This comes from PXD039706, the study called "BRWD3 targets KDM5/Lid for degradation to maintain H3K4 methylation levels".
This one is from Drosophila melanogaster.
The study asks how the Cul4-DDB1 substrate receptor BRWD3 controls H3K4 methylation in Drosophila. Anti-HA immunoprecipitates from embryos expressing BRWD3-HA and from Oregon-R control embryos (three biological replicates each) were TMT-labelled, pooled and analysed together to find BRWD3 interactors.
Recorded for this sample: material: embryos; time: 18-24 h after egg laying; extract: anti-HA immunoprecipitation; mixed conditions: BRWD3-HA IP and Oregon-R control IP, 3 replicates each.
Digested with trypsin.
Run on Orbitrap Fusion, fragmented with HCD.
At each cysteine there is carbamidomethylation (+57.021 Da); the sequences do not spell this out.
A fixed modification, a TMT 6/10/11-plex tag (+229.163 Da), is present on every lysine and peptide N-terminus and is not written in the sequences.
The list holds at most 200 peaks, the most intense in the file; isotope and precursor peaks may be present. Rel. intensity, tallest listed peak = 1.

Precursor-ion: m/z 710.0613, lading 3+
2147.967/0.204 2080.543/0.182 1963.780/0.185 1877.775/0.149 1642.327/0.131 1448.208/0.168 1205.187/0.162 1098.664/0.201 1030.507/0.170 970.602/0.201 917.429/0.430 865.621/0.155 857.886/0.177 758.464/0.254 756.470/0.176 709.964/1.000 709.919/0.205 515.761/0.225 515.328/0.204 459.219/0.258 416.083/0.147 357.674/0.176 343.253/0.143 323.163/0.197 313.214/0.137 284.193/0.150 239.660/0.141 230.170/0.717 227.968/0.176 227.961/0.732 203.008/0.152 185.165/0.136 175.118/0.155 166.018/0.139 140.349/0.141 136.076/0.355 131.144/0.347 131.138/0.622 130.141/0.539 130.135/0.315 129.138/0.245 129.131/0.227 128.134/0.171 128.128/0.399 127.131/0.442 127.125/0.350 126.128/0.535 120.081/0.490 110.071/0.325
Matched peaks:
* 175.118 = y1
* 515.328 = y5
* 756.470 = y7
* 970.602 = y9
* 1098.664 = y10
* 323.163 = b3^2
* 917.429 = b6
* 459.219 = b6^2
* 1030.507 = b7
* 515.761 = b7^2
* 357.674 = b4-H2O^2
* 110.071 = imm(H)
* 136.076 = imm(Y)
* 230.170 = tag ion
* 126.128 = reporter ion
* 127.125 = reporter ion
* 127.131 = reporter ion
* 128.128 = reporter ion
* 128.134 = reporter ion
* 129.131 = reporter ion
* 129.138 = reporter ion
* 130.135 = reporter ion
* 130.141 = reporter ion
* 131.138 = reporter ion
* 131.144 = reporter ion
Candidate peptides:
  HYDSANIQTILQGVLAR | 90%
Error: -0.9 ppm; Explained intensity: 59%; Bond coverage: 7 of 16; Protein: Karst, isoform E (kst, A8JNJ6); Species: Drosophila melanogaster; Measured neutral mass: 2127.162 Da; Order not fixed by the main ion series: H1-D3, S4-N6, T9-I10, L11-Q12, G13-A16